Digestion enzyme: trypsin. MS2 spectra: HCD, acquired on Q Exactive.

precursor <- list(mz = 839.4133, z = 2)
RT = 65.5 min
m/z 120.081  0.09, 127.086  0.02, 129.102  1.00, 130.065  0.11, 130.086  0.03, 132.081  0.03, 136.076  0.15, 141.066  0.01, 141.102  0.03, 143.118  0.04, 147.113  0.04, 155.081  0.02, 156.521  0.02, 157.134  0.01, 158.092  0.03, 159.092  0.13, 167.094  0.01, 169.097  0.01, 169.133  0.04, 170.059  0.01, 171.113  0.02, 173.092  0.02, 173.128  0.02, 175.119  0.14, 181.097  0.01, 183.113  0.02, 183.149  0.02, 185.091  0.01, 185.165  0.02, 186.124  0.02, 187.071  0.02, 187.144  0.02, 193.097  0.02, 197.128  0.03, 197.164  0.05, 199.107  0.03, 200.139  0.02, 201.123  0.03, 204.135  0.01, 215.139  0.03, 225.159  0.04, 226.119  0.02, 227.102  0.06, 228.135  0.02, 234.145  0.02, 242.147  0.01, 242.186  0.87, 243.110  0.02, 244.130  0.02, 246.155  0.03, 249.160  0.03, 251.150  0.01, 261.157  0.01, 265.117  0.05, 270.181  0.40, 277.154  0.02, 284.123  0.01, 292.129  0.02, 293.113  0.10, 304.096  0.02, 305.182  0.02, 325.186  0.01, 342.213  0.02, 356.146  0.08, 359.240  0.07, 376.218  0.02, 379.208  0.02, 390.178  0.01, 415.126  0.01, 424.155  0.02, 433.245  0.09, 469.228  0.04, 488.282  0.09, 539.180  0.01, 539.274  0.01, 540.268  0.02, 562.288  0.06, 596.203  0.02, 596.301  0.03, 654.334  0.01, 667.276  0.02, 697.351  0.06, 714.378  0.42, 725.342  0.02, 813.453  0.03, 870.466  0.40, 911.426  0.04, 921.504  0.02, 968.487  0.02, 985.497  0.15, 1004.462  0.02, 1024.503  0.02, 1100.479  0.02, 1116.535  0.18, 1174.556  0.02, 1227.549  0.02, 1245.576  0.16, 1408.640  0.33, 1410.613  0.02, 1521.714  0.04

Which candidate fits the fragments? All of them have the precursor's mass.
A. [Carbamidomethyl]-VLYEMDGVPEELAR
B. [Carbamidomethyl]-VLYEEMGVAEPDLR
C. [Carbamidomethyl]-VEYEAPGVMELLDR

It is A, [Carbamidomethyl]-VLYEMDGVPEELAR. The b and y ions that match come to 15 for A, 8 for B and 2 for C.

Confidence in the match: 0.85
Peak identities:
129.102	a1
136.076	imm. Y
158.092	y1-17
169.133	internal VP-28
175.119	y1
197.128	internal VP
199.107	internal PE-28
227.102	internal PE
242.186	a2
246.155	y2
249.160	internal LY-28
265.117	internal YE-28
270.181	b2
277.154	internal LY
293.113	internal YE
304.096	internal MDG
342.213	y3-17
356.146	internal PEE
359.240	y3
424.155	internal YEM
433.245	b3
469.228	internal PEEL
488.282	y4
539.180	internal YEMD
540.268	internal PEELA
562.288	b4
697.351	y6-17
714.378	y6
813.453	y7
870.466	y8
985.497	y9
1116.535	y10
1245.576	y11
1408.640	y12
1521.714	y13